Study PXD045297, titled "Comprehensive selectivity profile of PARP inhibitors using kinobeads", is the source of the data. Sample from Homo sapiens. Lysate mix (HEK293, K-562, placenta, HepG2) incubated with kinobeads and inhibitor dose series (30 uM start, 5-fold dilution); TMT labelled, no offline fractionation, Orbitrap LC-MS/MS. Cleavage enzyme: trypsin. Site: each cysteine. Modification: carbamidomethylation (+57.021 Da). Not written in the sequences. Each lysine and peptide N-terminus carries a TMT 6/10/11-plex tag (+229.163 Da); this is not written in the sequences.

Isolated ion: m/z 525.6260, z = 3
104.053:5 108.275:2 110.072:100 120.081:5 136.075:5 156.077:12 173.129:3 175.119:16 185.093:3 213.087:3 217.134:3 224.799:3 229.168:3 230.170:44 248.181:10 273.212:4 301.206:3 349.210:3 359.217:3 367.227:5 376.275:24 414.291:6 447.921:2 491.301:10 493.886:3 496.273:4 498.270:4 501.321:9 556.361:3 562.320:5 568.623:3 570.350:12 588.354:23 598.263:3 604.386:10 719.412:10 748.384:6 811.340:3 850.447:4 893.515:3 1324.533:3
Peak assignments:
m/z 376.28: y1 +K
m/z 491.30: y2 +D
m/z 604.39: y3 +I
m/z 719.41: y4 +D
m/z 850.45: y5 +M
m/z 301.21: b1 +A
m/z 414.29: b2 +I
m/z 501.32: b3 +S
m/z 588.35: b4 +S
m/z 570.35: b4-H2O
m/z 273.21: a1
m/z 104.05: Imm-M
m/z 110.07: Imm-H
m/z 230.17: whole tag
What it could be:
1. AISSHMDIDK: 0.99
Mods: only the fixed ones | Molecular formula: C62[13C]8H117N15[15N]2O21S | Matched intensity: 68% | Cleavages seen: 9 of 9 | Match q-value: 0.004 | Taxon: Homo sapiens | Measured neutral mass: 1573.856 Da | Peptide ends: one end was not made by the enzyme | Order not fixed by the main ion series: none